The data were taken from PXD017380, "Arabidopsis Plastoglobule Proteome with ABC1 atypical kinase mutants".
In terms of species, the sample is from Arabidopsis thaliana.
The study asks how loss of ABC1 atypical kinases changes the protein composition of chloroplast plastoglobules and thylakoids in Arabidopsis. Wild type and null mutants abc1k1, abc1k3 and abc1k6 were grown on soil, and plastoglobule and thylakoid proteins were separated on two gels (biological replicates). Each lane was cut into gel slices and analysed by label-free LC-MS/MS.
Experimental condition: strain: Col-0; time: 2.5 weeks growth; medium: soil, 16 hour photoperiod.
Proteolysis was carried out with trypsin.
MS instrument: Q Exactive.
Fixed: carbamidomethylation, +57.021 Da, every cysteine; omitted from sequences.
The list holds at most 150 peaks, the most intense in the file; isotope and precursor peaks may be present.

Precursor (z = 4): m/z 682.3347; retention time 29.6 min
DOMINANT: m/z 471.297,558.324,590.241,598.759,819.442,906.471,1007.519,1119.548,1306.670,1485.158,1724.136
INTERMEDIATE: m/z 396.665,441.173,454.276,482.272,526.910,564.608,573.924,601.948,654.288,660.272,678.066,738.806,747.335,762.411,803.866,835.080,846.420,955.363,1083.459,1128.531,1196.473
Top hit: SHSEVHDESGNKIGEITSGGFSPNLK
Certainty: 0.90
Alternatives: -
Chemical formula: C115H180N34O43
Intensity explained: 64%
Cleavages seen: 12 of 25
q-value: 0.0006
Residues whose order the peaks leave open: S1-E4, V5-D7, E8-N11, G14-E15, G20-F21, P23-K26
Peak identities: y(9)+ (906.47), y(10)+ (1007.52), y(8)+ (819.44), y(4)+ (471.30), y(13)+ (1306.67), b(11)++ (590.24), y(5)+ (558.32), b(7)++ (396.67), y(7)+ (762.41), b(4)+ (441.17), b(22)++ (1128.53), b(15)++ (803.87), b(12)++ (654.29), prec-NH3++++ (678.07), y(4)-NH3+ (454.28)